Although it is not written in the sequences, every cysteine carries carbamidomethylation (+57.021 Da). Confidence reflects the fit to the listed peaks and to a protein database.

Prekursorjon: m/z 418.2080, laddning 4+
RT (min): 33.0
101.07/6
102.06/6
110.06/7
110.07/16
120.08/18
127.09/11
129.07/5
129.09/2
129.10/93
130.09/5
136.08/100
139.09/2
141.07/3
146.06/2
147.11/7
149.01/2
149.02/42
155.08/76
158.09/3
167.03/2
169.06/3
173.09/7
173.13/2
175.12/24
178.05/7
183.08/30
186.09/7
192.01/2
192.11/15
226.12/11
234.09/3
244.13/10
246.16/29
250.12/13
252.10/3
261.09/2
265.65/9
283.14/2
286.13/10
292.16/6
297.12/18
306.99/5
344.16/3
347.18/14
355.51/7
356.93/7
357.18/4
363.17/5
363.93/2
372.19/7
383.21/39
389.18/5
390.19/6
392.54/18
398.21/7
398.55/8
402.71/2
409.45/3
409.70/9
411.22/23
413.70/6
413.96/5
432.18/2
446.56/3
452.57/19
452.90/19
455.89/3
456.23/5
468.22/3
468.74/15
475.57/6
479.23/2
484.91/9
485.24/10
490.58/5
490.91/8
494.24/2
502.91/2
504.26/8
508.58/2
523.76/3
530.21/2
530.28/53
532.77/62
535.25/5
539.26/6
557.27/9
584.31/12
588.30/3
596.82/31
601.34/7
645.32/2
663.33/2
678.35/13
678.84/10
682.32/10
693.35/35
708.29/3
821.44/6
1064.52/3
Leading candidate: EANYKGADKYFHAR [confident]
Error: +1.2 ppm; Matched intensity: 59%; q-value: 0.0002; Measured neutral mass: 1668.803 Da; Stretches of unproven order: E1-A2
Fragment annotation: 175.12 y1+, 246.16 y2+, 383.21 y3+, 192.11 y3++, 530.28 y4+, 265.65 y4++, 693.35 y5+, 347.18 y5++, 821.44 y6+, 411.22 y6++, 468.74 y7++, 504.26 y8++, 1064.52 y9+, 532.77 y9++, 355.51 y9+++, 596.82 y10++, 398.21 y10+++, 678.35 y11++, 452.57 y11+++, 490.58 y12+++, 158.09 y1-NH3+, 402.71 y6-NH3++, 523.76 y9-H2O++, 588.30 y10-NH3++, 183.08 b2-H2O+, 297.12 b3-H2O+, 102.06 a1+, 173.09 a2+, 413.70 parent-H2O++++, 413.96 parent-NH3++++, 101.07 internal-GA-CO, 129.07 internal-GA, 186.09 internal-AN, 244.13 internal-DK, 292.16 internal-YK, 372.19 internal-KGAD, 110.07 immonium H, 120.08 immonium F, 136.08 immonium Y, 398.55 y10+++ M+1, 452.90 y11+++ M+1, 490.91 y12+++ M+1

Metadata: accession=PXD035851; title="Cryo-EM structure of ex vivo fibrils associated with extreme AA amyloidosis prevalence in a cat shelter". Organism: Felis catus. Sample conditions: strain: domestic short hair; material: kidney; health: AA amyloidosis with renal failure; setting: animal shelter. Digestion was done with trypsin. Measured on Q Exactive (HCD).